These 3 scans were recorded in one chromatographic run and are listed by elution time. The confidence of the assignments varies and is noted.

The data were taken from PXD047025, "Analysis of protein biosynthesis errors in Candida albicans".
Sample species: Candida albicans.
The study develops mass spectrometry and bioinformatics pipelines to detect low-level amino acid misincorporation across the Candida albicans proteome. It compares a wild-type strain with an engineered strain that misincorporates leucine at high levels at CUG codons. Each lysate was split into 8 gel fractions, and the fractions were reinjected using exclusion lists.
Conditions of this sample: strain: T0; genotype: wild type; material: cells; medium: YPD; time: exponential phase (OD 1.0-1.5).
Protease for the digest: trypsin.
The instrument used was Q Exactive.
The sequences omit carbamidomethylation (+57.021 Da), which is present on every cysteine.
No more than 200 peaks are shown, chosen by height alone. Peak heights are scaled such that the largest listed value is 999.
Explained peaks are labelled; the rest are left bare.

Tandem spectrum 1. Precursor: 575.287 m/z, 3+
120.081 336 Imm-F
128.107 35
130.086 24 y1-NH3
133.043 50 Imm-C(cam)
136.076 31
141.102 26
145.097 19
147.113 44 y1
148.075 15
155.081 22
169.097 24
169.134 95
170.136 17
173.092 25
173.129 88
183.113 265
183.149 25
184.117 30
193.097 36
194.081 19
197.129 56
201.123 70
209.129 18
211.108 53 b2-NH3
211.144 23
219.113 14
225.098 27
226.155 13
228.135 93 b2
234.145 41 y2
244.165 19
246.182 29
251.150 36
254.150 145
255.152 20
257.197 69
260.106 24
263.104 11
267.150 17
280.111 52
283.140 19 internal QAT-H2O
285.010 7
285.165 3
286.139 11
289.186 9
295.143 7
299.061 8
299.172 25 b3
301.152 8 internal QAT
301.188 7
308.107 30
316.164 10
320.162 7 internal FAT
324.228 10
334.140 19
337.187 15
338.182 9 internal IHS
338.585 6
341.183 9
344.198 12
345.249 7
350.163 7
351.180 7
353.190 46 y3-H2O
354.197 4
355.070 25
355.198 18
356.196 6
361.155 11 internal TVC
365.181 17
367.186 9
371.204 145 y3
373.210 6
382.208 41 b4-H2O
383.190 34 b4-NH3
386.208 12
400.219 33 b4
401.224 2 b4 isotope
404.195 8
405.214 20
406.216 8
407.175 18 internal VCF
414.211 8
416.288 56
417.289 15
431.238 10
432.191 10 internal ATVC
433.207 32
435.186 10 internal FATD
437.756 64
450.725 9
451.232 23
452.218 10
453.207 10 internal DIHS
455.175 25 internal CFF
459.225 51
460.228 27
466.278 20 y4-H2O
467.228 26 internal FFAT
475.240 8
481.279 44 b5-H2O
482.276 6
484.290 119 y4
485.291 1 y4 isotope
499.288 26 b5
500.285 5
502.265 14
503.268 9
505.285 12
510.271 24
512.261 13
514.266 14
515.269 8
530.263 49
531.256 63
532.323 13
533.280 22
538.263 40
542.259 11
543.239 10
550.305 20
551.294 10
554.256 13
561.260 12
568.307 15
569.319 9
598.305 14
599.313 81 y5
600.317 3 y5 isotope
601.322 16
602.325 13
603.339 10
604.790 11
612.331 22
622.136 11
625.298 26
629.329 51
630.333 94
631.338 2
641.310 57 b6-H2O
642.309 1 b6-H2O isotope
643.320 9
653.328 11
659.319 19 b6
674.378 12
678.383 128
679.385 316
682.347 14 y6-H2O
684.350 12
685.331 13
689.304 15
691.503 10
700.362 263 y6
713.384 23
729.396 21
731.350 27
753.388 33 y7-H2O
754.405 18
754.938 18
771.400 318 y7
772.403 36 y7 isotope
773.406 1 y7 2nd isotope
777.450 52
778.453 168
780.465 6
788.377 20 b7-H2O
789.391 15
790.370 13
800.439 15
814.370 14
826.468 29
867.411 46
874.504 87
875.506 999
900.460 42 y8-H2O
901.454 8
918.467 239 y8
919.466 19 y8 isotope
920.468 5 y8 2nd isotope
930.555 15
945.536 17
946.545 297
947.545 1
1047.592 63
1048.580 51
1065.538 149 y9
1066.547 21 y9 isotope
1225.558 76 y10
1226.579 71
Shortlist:
* VQATVCFFATDIHSK (99%)
Formula: C77H118N20O23S
Bond coverage: 13 of 14

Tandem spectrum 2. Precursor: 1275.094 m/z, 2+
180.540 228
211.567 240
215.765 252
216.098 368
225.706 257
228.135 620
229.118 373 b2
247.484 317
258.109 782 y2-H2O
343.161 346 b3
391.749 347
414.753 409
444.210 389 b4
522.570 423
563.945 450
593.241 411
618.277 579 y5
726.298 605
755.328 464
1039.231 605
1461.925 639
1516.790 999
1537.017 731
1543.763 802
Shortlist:
* LDNTSTEGDSLEQKTQALNIDEQ (60%)

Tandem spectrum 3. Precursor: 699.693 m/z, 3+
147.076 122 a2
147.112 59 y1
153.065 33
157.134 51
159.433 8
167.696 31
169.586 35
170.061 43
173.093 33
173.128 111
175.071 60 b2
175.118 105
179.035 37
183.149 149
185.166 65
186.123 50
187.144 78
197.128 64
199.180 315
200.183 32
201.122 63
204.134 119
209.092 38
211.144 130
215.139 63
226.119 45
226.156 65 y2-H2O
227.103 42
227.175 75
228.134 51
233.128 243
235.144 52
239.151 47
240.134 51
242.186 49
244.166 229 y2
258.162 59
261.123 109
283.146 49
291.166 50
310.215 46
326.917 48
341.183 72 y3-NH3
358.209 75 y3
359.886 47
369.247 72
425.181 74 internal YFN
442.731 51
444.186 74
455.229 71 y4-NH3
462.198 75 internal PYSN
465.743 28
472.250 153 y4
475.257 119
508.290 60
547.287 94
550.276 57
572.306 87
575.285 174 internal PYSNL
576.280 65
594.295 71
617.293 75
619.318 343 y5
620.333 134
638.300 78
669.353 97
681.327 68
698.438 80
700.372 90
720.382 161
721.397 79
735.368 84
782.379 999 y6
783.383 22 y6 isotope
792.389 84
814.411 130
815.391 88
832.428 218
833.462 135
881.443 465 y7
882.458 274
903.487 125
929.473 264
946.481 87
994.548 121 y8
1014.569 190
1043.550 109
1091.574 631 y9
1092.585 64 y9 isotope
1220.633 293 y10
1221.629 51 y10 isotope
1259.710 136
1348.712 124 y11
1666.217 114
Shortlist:
* SSPYSNLKEPIVYFNNPK (99%)
Formula: C97H145N23O29
Bond coverage: 12 of 17